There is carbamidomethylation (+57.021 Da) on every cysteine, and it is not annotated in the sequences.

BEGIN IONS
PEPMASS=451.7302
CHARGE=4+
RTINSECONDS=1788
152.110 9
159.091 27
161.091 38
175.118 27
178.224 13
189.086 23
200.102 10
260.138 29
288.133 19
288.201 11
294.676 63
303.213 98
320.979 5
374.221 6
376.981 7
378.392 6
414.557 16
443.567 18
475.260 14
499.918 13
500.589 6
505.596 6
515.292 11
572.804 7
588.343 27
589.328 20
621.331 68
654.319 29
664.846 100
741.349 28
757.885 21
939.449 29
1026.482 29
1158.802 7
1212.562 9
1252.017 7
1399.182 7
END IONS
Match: TSTWSPDRLGDLGDKR 99%
Formula: C76H122N24O27 | Monoisotopic mass: 1802.8911 Da | Backbone bonds with an ion: 10 of 15 | Source protein: Short-chain dehydrogenase/reductase SDR (MSMEI_6381, I7GB26) | Location: 2-17 | Stretches of unproven order: T1-S2, R8-D11, G13-D14
Identified fragments: 152.11 y2²⁺ | 159.09 y4³⁺ | 161.09 a2 | 175.12 y1 | 189.09 b2 | 260.14 internal-TW-CO | 288.13 internal-TW | 294.68 y5²⁺ | 303.21 y2 | 414.56 y11³⁺ | 443.57 y12³⁺ | 475.26 y4 | 505.60 y13³⁺ | 515.29 y9²⁺ | 572.80 y10²⁺ | 588.34 y5 | 621.33 y11²⁺ | 654.32 internal-PDRLGD | 664.85 y12²⁺ | 757.89 y13²⁺

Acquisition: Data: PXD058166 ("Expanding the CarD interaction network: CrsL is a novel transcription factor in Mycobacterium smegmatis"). Origin (species): Mycolicibacterium smegmatis. FLAG pull-downs were used to find interaction partners of the essential transcription factor CarD and of ApeB in Mycobacterium smegmatis. Eluates from CarD-FLAG, ApeB-FLAG and untagged wild-type strains were analysed at exponential and stationary growth phase, one run each. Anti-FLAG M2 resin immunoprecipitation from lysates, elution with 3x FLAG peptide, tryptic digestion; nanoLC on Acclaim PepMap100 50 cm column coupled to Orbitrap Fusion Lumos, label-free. The protein sample was treated with trypsin for digestion. Fragment spectra were generated by HCD and measured on Orbitrap Fusion Lumos.